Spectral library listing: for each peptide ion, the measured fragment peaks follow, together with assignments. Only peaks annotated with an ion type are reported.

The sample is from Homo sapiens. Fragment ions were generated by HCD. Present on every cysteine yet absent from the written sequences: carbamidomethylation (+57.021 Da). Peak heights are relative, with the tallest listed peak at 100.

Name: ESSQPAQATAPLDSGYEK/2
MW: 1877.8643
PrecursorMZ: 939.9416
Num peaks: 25
129.102 4 y1-H2O
141.102 6 int. PA-CO
169.098 11 int. PA
198.088 12 int. SQ-H2O
199.072 10 b2-H2O
200.105 4 int. AQ
216.099 22 int. SQ
217.083 7 b2
258.144 5 y2-H2O
285.119 11 int. SSQ-H2O
297.157 61 int. QPA
303.131 19 int. SSQ
326.173 12 int. PLD
368.195 10 int. PAQA
414.163 13 b4-H2O
439.221 7 y3
496.241 11 y4
583.275 50 y5
698.300 11 y6
908.436 100 y8
979.475 32 y9
1080.516 49 y10
1151.573 42 y11
1262.586 11 y12-NH3
1447.709 11 y14
Confidence: high

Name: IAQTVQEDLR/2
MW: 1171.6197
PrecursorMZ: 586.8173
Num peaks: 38
84.045 32 E-H2O immonium
86.097 100 L/I immonium
101.072 65 Q immonium
102.056 7 E immonium
157.134 39 a2
175.119 18 y1
185.129 39 b2
200.103 20 int. AQ
202.119 5 int. QT-CO
212.104 11 int. QT-H2O
228.135 7 int. VQ
230.114 12 int. QT
258.109 5 int. QE
283.141 5 int. AQT-H2O
288.203 73 y2
301.152 6 int. AQT
311.172 5 int. QTV-H2O
313.188 22 b3
329.182 5 int. QTV
330.670 7 y5^2
396.225 10 b4-H2O
403.231 13 y3
414.235 11 b4
485.752 55 y8-H2O^2
494.757 7 y8^2
495.290 7 b5-H2O
521.271 12 y9-H2O^2
532.274 30 y4
577.812 11 precursor-H2O^2
642.320 5 y5-H2O
643.304 10 y5-NH3
660.332 70 y5
759.401 57 y6
860.449 90 y7
970.497 8 y8-H2O
971.483 13 y8-NH3
988.508 35 y8
1059.546 26 y9
Confidence: high